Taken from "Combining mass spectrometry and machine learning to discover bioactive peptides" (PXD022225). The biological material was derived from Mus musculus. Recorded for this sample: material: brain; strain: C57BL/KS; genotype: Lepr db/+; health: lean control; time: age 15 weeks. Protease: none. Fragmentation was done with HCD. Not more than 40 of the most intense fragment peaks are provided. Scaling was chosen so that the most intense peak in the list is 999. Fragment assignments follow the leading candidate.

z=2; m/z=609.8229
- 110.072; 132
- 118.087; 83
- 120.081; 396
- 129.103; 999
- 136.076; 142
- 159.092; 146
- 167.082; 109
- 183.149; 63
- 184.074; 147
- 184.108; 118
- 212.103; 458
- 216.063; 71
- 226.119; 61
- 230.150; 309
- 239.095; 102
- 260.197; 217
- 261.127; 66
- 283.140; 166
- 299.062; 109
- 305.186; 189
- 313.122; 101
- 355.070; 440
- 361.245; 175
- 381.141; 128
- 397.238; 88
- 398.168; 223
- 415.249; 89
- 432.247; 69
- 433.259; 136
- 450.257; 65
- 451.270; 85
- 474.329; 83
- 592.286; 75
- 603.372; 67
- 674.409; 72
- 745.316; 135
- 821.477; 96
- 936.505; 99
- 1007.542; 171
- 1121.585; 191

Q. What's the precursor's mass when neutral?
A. First m/z − 1.00728, then × 2: 1217.631 Da.

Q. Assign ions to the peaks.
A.
212.10 b2
120.08 F immonium
230.15 int. TK
398.17 b4
260.20 y2
1121.59 y10
361.25 y3
1007.54 y9
283.14 b3
745.32 b7
381.14 b4-NH3
184.11 a2
936.51 y8
821.48 y7
474.33 y4
674.41 y6
603.37 y5

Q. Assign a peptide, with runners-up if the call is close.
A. PNADFAEITKL [99%]

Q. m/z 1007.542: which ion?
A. Peak m/z 1007.542 -> y9: the last 9 residues (ADFAEITKL), charge 1+.

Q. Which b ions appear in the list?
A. b2, b3, b4 and b7.

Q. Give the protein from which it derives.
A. Albumin (Alb, P07724), residues 248 to 258.

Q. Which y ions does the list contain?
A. y2, y3, y4, y5, y6, y7, y8, y9 and y10.